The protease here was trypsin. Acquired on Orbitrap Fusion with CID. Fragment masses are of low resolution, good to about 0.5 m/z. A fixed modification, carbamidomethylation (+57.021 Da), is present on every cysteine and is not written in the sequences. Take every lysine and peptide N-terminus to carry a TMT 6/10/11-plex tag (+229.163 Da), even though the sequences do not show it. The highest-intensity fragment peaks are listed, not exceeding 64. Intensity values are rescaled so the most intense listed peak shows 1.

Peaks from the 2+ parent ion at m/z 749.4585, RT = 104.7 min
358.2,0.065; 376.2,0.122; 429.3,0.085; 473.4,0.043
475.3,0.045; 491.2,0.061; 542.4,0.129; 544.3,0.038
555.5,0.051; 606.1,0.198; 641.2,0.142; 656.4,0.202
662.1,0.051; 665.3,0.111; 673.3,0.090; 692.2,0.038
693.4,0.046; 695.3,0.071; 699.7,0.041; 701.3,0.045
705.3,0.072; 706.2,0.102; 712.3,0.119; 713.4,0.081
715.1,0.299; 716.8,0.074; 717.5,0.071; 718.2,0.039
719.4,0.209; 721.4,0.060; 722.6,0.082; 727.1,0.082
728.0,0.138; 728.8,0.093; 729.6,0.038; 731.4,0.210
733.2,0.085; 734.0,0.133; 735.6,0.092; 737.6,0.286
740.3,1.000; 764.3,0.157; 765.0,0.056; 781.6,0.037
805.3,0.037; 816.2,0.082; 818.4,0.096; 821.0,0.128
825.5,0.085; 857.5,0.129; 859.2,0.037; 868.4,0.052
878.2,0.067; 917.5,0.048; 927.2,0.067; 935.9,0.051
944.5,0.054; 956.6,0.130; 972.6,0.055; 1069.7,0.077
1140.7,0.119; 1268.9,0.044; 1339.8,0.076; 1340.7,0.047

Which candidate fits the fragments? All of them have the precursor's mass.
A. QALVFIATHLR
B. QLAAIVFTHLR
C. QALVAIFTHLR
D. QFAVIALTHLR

C fits best. Number of matched b and y ions: 11 for A, 9 for B, 14 for C and 6 for D.

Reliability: 0.99
Annotation: 673.3 y5, 857.5 y7, 956.6 y8, 1069.7 y9, 1140.7 y10, 358.2 b1, 429.3 b2, 542.4 b3, 641.2 b4, 712.3 b5, 825.5 b6, 972.6 b7, 606.1 b9++, 656.4 y5-NH3, 695.3 b5-NH3, 944.5 a7, 740.3 precursor-H2O++